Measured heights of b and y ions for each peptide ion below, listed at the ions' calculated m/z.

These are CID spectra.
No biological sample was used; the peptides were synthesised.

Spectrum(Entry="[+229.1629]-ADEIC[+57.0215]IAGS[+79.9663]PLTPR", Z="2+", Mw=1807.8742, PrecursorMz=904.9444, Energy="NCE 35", peak_list={272.172: (14, "y2"), 301.207: (3, "b1"), 373.219: (9, "y3"), 416.234: (26, "b2"), 486.303: (1, "y4"), 545.277: (17, "b3"), 576.268: (2, "y10²⁺"), 583.356: (100, "y5"), 632.810: (2, "y11²⁺"), 658.361: (19, "b4"), 697.331: (2, "y12²⁺"), 750.355: (2, "y6"), 754.844: (1, "y13²⁺"), 807.376: (23, "y7"), 818.392: (19, "b5"), 878.413: (44, "y8"), 931.476: (17, "b6"), 991.497: (3, "y9"), 1002.513: (20, "b7"), 1059.534: (6, "b8"), 1151.528: (3, "y10"), 1226.533: (2, "b9"), 1264.612: (3, "y11"), 1393.655: (3, "y12"), 1436.669: (10, "b11"), 1537.717: (2, "b12"), 1634.770: (2, "b13")})

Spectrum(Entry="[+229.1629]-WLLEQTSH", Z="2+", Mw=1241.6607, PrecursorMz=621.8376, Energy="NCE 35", peak_list={243.109: (18, "y2"), 301.132: (7, "y5²⁺"), 344.156: (13, "y3"), 414.217: (2, "y7²⁺"), 416.250: (12, "b1"), 472.215: (9, "y4"), 529.334: (23, "b2"), 601.258: (10, "y5"), 642.418: (30, "b3"), 714.342: (6, "y6"), 771.460: (54, "b4"), 827.426: (8, "y7"), 899.519: (46, "b5"), 1000.567: (51, "b6"), 1087.599: (100, "b7")})

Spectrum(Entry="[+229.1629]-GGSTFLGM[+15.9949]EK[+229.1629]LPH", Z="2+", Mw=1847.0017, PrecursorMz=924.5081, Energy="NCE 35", peak_list={344.213: (1, "b2"), 532.293: (3, "b4"), 679.361: (9, "b5"), 723.471: (10, "y4"), 741.905: (18, "b10²⁺"), 752.905: (10, "y11²⁺"), 781.416: (1, "y12²⁺"), 792.445: (13, "b6"), 798.447: (100, "b11²⁺"), 846.973: (19, "b12²⁺"), 849.467: (7, "b7"), 852.514: (4, "y5"), 996.502: (2, "b8"), 1056.571: (8, "y7"), 1125.545: (6, "b9"), 1169.655: (4, "y8"), 1316.723: (2, "y9"), 1417.771: (2, "y10"), 1482.803: (2, "b10"), 1595.887: (9, "b11"), 1692.939: (2, "b12")})

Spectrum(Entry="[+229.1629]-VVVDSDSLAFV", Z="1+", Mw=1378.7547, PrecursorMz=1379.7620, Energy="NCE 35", peak_list={428.307: (5, "b2"), 527.375: (7, "b3"), 642.402: (31, "b4"), 729.434: (3, "b5"), 844.461: (40, "b6"), 931.493: (20, "b7"), 1044.578: (40, "b8"), 1115.615: (100, "b9"), 1262.683: (79, "b10")})

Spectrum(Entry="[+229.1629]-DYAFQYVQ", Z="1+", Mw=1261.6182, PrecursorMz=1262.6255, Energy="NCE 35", peak_list={508.260: (12, "b2"), 579.298: (24, "b3"), 726.366: (31, "b4"), 854.425: (79, "b5"), 1017.488: (100, "b6"), 1116.556: (91, "b7")})

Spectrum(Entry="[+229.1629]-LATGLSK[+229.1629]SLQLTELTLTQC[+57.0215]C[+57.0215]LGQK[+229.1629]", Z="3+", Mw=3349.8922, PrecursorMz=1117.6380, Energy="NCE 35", peak_list={343.254: (12, "b1"), 376.276: (36, "y1"), 414.291: (7, "b2"), 497.754: (2, "y6²⁺"), 504.334: (10, "y2"), 515.339: (5, "b3"), 561.356: (31, "y3"), 561.784: (10, "y7²⁺"), 565.371: (2, "b7²⁺"), 572.361: (5, "b4"), 608.887: (10, "b8²⁺"), 612.307: (7, "y8²⁺"), 665.429: (12, "b9²⁺"), 668.849: (7, "y9²⁺"), 674.440: (29, "y4"), 685.445: (7, "b5"), 719.373: (5, "y10²⁺"), 729.458: (36, "b10²⁺"), 772.477: (7, "b6"), 775.915: (2, "y11²⁺"), 786.000: (36, "b11²⁺"), 834.471: (21, "y5"), 836.524: (31, "b12²⁺"), 890.960: (10, "y13²⁺"), 901.045: (64, "b13²⁺"), 947.502: (7, "y14²⁺"), 957.587: (100, "b14²⁺"), 994.501: (60, "y6"), 1008.111: (57, "b15²⁺"), 1011.532: (7, "y15²⁺"), 1064.653: (64, "b16²⁺"), 1068.074: (10, "y16²⁺"), 1122.560: (7, "y7"), 1129.734: (5, "b7"), 1179.206: (38, "b18²⁺"), 1216.767: (5, "b8"), 1223.607: (64, "y8"), 1259.222: (10, "b19²⁺"), 1290.219: (10, "y18²⁺"), 1329.851: (12, "b9"), 1333.735: (10, "y19²⁺"), 1336.691: (26, "y9"), 1339.237: (21, "b20²⁺"), 1390.277: (5, "y20²⁺"), 1395.779: (45, "b21²⁺"), 1418.787: (10, "y21²⁺"), 1424.290: (24, "b22²⁺"), 1437.739: (36, "y10"), 1457.909: (12, "b10"), 1488.319: (57, "b23²⁺"), 1504.830: (17, "y23²⁺"), 1550.823: (17, "y11"), 1570.993: (7, "b11"), 1672.041: (2, "b12"), 1679.866: (7, "y12"), 1780.913: (7, "y13"), 1801.083: (5, "b13"), 1893.998: (2, "y14"), 1914.168: (7, "b14")})

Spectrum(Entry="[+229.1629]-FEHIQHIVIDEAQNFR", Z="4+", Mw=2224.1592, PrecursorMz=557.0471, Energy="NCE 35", peak_list={175.119: (2, "y1"), 282.648: (3, "y4²⁺"), 318.167: (6, "y5²⁺"), 322.187: (8, "y2"), 378.716: (5, "b4²⁺"), 382.688: (2, "y6²⁺"), 411.903: (23, "b8³⁺"), 436.230: (31, "y3"), 440.201: (11, "y7²⁺"), 442.745: (1, "b5²⁺"), 449.598: (15, "b9³⁺"), 487.940: (65, "b10³⁺"), 490.588: (1, "y12³⁺"), 496.743: (23, "y8²⁺"), 511.274: (23, "b6²⁺"), 528.283: (2, "y13³⁺"), 530.954: (65, "b11³⁺"), 546.278: (10, "y9²⁺"), 564.289: (33, "y4"), 567.817: (21, "b7²⁺"), 597.319: (21, "b13³⁺"), 617.351: (100, "b8²⁺"), 635.326: (31, "y5"), 671.349: (1, "y11²⁺"), 673.893: (41, "b9²⁺"), 684.356: (4, "b15³⁺"), 731.406: (27, "b10²⁺"), 735.378: (2, "y12²⁺"), 756.424: (1, "b4"), 764.369: (9, "y6"), 795.927: (35, "b11²⁺"), 831.446: (15, "b12²⁺"), 879.396: (11, "y7"), 992.480: (4, "y8")})

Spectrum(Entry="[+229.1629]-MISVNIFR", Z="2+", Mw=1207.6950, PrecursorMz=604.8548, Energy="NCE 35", peak_list={175.119: (12, "y1"), 322.187: (11, "y2"), 361.211: (55, "b1"), 435.271: (6, "y3"), 474.295: (37, "b2"), 549.314: (20, "y4"), 561.327: (35, "b3"), 648.383: (11, "y5"), 660.395: (43, "b4"), 735.415: (59, "y6"), 774.438: (100, "b5"), 848.499: (77, "y7"), 887.522: (78, "b6"), 1034.591: (46, "b7")})

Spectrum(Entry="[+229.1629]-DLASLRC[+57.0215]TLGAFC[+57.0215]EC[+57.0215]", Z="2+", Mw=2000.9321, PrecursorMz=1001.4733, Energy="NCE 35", peak_list={308.091: (2, "y2"), 345.197: (20, "b1"), 458.281: (10, "b2"), 468.122: (7, "y3"), 529.318: (13, "b3"), 573.811: (2, "b8²⁺"), 615.190: (6, "y4"), 616.350: (11, "b4"), 630.353: (7, "b9²⁺"), 658.863: (13, "b10²⁺"), 686.227: (2, "y5"), 693.802: (1, "y11²⁺"), 694.382: (19, "b11²⁺"), 729.434: (5, "b5"), 743.249: (5, "y6"), 767.916: (28, "b12²⁺"), 847.931: (40, "b13²⁺"), 856.333: (6, "y7"), 885.536: (10, "b6"), 912.453: (100, "b14²⁺"), 957.380: (6, "y8"), 1045.566: (3, "b7"), 1117.411: (2, "y9"), 1146.614: (8, "b8"), 1259.698: (19, "b9"), 1273.512: (13, "y10"), 1316.719: (8, "b10"), 1386.596: (8, "y11"), 1387.756: (26, "b11"), 1473.628: (15, "y12"), 1534.825: (16, "b12"), 1544.665: (11, "y13"), 1657.750: (21, "y14"), 1694.856: (2, "b13"), 1823.898: (2, "b14")})

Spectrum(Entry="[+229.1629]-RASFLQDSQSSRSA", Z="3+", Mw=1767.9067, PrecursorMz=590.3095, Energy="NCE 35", peak_list={229.158: (1, "b2²⁺"), 386.271: (1, "b1"), 402.750: (2, "b5²⁺"), 420.220: (3, "y4"), 457.308: (1, "b2"), 466.779: (7, "b6²⁺"), 483.218: (1, "y9²⁺"), 507.252: (10, "y5"), 524.293: (100, "b7²⁺"), 539.760: (2, "y10²⁺"), 567.809: (15, "b8²⁺"), 631.838: (12, "b9²⁺"), 635.311: (5, "y6"), 675.354: (7, "b10²⁺"), 692.329: (1, "y13²⁺"), 718.870: (5, "b11²⁺"), 722.343: (44, "y7"), 804.493: (2, "b5"), 837.370: (8, "y8"), 965.428: (2, "y9")})

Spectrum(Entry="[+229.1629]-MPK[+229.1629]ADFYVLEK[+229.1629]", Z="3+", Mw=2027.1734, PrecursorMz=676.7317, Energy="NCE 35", peak_list={359.239: (1, "y4²⁺"), 361.211: (10, "b1"), 376.276: (11, "y1"), 408.264: (1, "b3²⁺"), 443.783: (3, "b4²⁺"), 501.296: (100, "b5²⁺"), 505.318: (14, "y2"), 574.831: (16, "b6²⁺"), 618.402: (23, "y3"), 656.362: (34, "b7²⁺"), 705.896: (32, "b8²⁺"), 717.471: (12, "y4"), 762.438: (17, "b9²⁺"), 826.960: (14, "b10²⁺"), 834.492: (53, "y10²⁺"), 880.534: (6, "y5"), 1001.585: (1, "b5"), 1027.603: (37, "y6"), 1142.630: (2, "y7"), 1148.654: (1, "b6")})

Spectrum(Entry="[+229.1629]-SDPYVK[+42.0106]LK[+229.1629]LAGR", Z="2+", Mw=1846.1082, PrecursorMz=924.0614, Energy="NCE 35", peak_list={317.202: (2, "b1"), 432.229: (32, "b2"), 578.392: (1, "y8²⁺"), 692.345: (2, "b4"), 708.450: (100, "y10²⁺"), 716.434: (2, "b8²⁺"), 765.964: (3, "y11²⁺"), 772.976: (1, "b9²⁺"), 773.519: (4, "y5"), 791.414: (2, "b5"), 808.495: (2, "b10²⁺"), 837.006: (3, "b11²⁺"), 886.604: (4, "y6"), 961.519: (2, "b6"), 1056.709: (5, "y7"), 1074.603: (2, "b7"), 1155.777: (3, "y8"), 1415.894: (38, "y10"), 1530.921: (2, "y11"), 1615.982: (1, "b10"), 1673.004: (2, "b11")})